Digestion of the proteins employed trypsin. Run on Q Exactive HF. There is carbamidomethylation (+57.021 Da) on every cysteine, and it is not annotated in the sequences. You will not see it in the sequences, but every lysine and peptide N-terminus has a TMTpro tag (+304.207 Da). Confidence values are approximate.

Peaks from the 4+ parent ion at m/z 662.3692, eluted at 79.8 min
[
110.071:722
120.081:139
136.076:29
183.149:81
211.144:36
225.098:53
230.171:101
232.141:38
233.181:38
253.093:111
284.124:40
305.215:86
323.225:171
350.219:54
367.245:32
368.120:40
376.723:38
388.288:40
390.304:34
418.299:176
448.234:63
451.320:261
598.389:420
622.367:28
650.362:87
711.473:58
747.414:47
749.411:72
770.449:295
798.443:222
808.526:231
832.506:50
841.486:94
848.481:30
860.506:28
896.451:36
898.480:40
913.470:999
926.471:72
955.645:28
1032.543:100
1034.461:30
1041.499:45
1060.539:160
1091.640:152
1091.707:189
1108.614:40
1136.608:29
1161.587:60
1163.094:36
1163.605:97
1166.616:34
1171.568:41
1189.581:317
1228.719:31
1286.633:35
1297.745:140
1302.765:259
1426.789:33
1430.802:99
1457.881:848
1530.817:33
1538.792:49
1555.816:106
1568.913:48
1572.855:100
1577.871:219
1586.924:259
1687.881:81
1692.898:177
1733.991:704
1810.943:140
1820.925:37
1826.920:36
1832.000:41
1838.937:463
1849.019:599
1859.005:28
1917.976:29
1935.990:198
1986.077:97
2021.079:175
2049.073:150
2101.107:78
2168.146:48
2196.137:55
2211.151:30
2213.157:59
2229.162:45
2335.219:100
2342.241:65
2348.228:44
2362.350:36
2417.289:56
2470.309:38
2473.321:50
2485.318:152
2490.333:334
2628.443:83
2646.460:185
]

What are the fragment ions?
{"y1": 451.320, "y2": 598.389, "y3": 711.473, "y4": 808.526, "y7": 1091.640, "y10": 1457.881, "y11": 1586.924, "y12": 1733.991, "y13": 1849.019, "y14": 1986.077, "y15": 2101.107, "y16": 2229.162, "b1": 418.299, "b4": 798.443, "b5": 913.470, "b6": 1060.539, "b7": 1189.581, "b8": 1286.633, "b10": 1555.816, "b13": 1838.937, "b14": 1935.990, "b15": 2049.073, "b16": 2196.137, "y11-H2O": 1568.913, "y13-NH3": 1832.000, "y16-H2O": 2211.151, "b5-NH3": 896.451, "b5-H2O^2": 448.234, "b7-H2O": 1171.568, "b10-NH3": 1538.792, "b13-H2O": 1820.925, "b14-H2O": 1917.976, "a1": 390.304, "a4": 770.449, "a6": 1032.543, "a7": 1161.587, "a13": 1810.943, "a15": 2021.079, "a16": 2168.146, "prec": 2646.460, "int. PL-CO": 183.149, "int. PL": 211.144, "int. DH-CO": 225.098, "int. DH": 253.093, "int. PGE": 284.124, "int. PLR": 367.245, "int. DHD": 368.120, "int. PLRPGE": 650.362, "Imm-H": 110.071, "Imm-F": 120.081, "whole tag": 305.215}

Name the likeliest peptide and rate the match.
LQDHDFEPLRPGEPIFK
Conf.: firm
Other possibilities: n/a

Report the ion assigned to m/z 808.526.
Ion: y4. m/z: 808.526. Corresponds to the last 4 residues (PIFK), charge 1+.

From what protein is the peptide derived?
N-acyl-aromatic-L-amino acid amidohydrolase (carboxylate-forming) (Acy3, Q5M876), residues 247 to 263.

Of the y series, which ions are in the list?
y1, y2, y3, y4, y7, y10, y11, y12, y13, y14, y15 and y16.